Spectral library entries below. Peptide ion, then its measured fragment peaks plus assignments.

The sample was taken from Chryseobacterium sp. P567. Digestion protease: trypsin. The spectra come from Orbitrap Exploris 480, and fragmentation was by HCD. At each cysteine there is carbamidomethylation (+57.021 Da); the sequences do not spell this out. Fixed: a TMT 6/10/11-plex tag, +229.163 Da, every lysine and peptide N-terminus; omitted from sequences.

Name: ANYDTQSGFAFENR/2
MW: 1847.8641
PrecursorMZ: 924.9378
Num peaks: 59
110.071 1
120.081 3 Imm-F
133.167 1
134.193 1
158.092 2 y1-NH3
175.119 3 y1
185.092 2
186.088 3
190.410 1
202.067 1
202.078 100
225.159 3
225.172 1
230.170 14 tag ion
266.570 1
273.213 2 a1
289.162 2 y2
301.207 4 b1
326.184 1
327.253 1
341.146 2
344.213 2
376.276 9
393.220 2
415.251 3 b2
491.303 2
530.286 3
558.347 2
592.350 5
602.255 1
621.818 2
630.818 2
659.391 3
691.415 2
693.341 8 b4
738.900 2
746.427 3
753.862 1
794.385 2 b5
803.452 2
806.444 4
874.486 3
887.480 2
915.939 4 parent-H2O++
916.428 4 parent-NH3++
922.452 2 b6
927.433 3 y8
988.529 4
1046.793 2
1066.495 3 b8
1070.543 2
1145.848 2
1156.542 7 y10
1164.908 2
1213.556 2
1256.636 2
1548.676 2 y13
1690.750 3
1691.747 6
Confidence: 99%

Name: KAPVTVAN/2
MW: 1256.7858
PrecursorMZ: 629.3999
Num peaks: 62
133.061 13 y1
171.113 2 VA internal
173.128 2 VT-CO internal
187.071 5 y2-NH3
201.123 3 VT internal
202.078 5
204.098 10 y2
230.170 6 tag ion
272.161 1 TVA internal
280.220 1
294.217 3
298.176 1 PVT internal
315.738 4
329.736 12
356.267 1
378.262 4
413.799 22
427.797 32 b4++
456.310 11
464.323 15
469.315 17 b5-H2O++
477.824 2
478.320 100 b5++
491.843 3
501.340 2
504.347 1
504.852 2
505.842 5
513.857 26
518.849 13 b6-H2O++
527.361 3
527.854 56 b6++
541.378 2
549.376 4
559.433 1 a1
563.373 40 b7++
572.379 5
587.427 9 b1
600.335 1 y6
620.395 2 parent-H2O++
620.886 34 parent-NH3++
658.464 9 b2
697.461 1
755.518 1 b3
826.591 4 a4
854.584 8 b4
897.576 2
911.612 3
927.638 2 a5
937.621 2 b5-H2O
955.633 12 b5
968.611 2
1026.706 2 a6
1054.701 4 b6
1082.640 2
1083.643 3
1085.647 2
1099.667 2
1100.667 4
1102.677 3
1103.675 3
1125.736 2 b7
Confidence: 99%

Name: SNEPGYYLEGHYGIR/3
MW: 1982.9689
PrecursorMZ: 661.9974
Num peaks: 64
110.071 12 Imm-H
119.049 3
136.076 100 Imm-Y
155.081 3 PG internal
158.092 3 y1-NH3
169.133 4
175.119 12 y1
195.087 4 GH internal
197.128 2
200.139 7
202.078 4
230.170 12 tag ion
232.140 3
249.159 4
290.150 3
323.177 4 y5++
324.130 3 EGH internal
333.188 17
345.224 6 y3
351.687 3 y6++
358.151 2 GHY internal
377.238 2
407.203 2 y7-H2O++
431.245 6 b2
491.261 3 y4-NH3
492.265 7
508.287 11 y4
532.292 7 a3
560.287 30 b3
628.376 2
629.892 3
630.334 2
630.393 9
642.374 11
645.347 5 y5
648.018 2
656.690 3
686.369 3 a5
699.293 2
702.367 23 y6
714.361 42 b5
747.908 7
805.421 4
813.398 6 y7-H2O
826.945 2
827.446 15
831.409 25 y7
849.428 14 a6
877.423 28 b6
878.955 4
899.410 4
900.410 5
906.474 2
914.474 2
914.974 5
915.475 11
916.477 13
926.484 2 y8-H2O
944.493 17 y8
1012.490 3 a7
1040.487 10 b7
1095.531 3
1096.531 7
1107.557 10 y9
Confidence: 99%

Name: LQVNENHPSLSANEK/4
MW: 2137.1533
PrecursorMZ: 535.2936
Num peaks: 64
110.071 51 Imm-H
120.081 18
133.043 10
136.076 16
200.140 6
202.078 38
226.155 8
228.134 8
230.170 39 tag ion
248.181 10
251.150 6
303.202 14
312.532 15
343.255 11 b1
350.228 15
351.239 13
367.198 7
376.276 66 y1
378.910 13
388.242 100
416.605 21
425.937 10
444.944 41
454.298 19
463.952 7
466.949 7
468.295 75
471.314 22 b2
472.623 27
473.329 22
487.310 8 y2-H2O
500.987 10
501.320 10
503.283 36
505.318 26 y2
510.278 6
510.839 11
513.322 10
518.792 12
524.838 26
532.789 20 b7++
567.862 9
570.386 7 b3
581.859 81
602.334 23 y3-NH3
615.826 11 b9-H2O++
616.326 13 b9-H2O++ isotope
619.363 10 y3
624.404 16
624.831 14 b9++
638.401 22
666.912 38
672.361 7 b10-H2O++
673.371 9 y4-NH3
695.427 16
703.439 8
708.430 51
715.883 20 b11-H2O++
717.435 16
724.887 8 b11++
760.405 7 b12++
813.466 7 b5
927.510 26 b6
1064.570 14 b7
Confidence: 99%

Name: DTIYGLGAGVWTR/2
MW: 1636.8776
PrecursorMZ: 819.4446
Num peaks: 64
112.087 4 Imm-R-NH3
116.070 4
158.092 6 y1-NH3
159.092 29 Imm-W
164.865 4
173.149 5
175.119 44 y1
186.153 5
202.078 16
230.170 42 tag ion
248.181 4
259.140 13 y2-NH3
273.212 10
276.167 7 y2
288.134 5 WT internal
343.254 5
345.197 47 b1
376.276 9
402.218 7
418.250 18 a2
428.192 7
445.219 17 y3-NH3
446.245 49 b2
446.752 4
447.312 5
462.246 7 y3
463.307 7
475.262 12
515.302 7
531.334 20 a3
541.318 4 b3-H2O
559.329 43 b3
618.334 7 y5
689.375 4 y6
694.397 9 a4
704.451 12
722.391 24 b4
729.366 4 y7-NH3
746.393 21 y7
779.413 37 b5
787.471 6
797.432 21
810.439 21 parent-H2O++
859.479 8 y8
864.504 7 a6
892.497 20 b6
916.498 43 y9
949.519 19 b7
1020.555 15 b8
1077.576 36 b9
1079.562 63 y10
1148.651 9 a10
1176.645 28 b10
1192.647 24 y11
1249.668 4
1293.693 53 y12
1362.731 5 b11
1408.723 18
1439.741 5
1463.756 5
1465.749 10
1481.760 32
1482.767 49
1483.766 100
Confidence: 99%

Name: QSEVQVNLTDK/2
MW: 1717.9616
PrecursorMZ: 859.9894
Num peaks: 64
110.071 6
175.156 10
188.160 8
202.078 100
212.103 3
228.134 4 VQ internal
230.170 87 tag ion
248.180 4
283.595 3
330.234 16 a1
358.229 42 b1
375.274 4
376.276 99 y1
417.265 5 a2
444.209 4 SEVQ internal
445.261 17 b2
475.343 4
491.304 16 y2
546.308 11 a3
574.303 55 b3
576.393 5
592.350 29 y3
634.271 7
645.376 7 a4
673.372 36 b4
704.452 11
705.433 14 y4
719.360 3
731.420 4
747.359 8
759.421 3
773.434 13 a5
801.429 47 b5
817.535 10
819.476 35 y5
827.936 4
832.454 7
837.979 5
842.469 4
844.981 3
850.983 19 parent-H2O++
851.475 43 parent-NH3++
872.508 4 a6
900.496 29 b6
918.542 23 y6
1014.540 23 b7
1029.576 6 y7-NH3
1046.605 26 y7
1099.629 4
1127.608 14
1128.630 4
1145.674 19 y8
1184.670 3
1228.675 5 b9
1274.713 8 y9
1326.674 5 b10-NH3
1343.702 30 b10
1361.742 28 y10
1472.782 3
1489.815 8
1544.815 10
1560.841 14
1561.846 48
1564.851 22
Confidence: 99%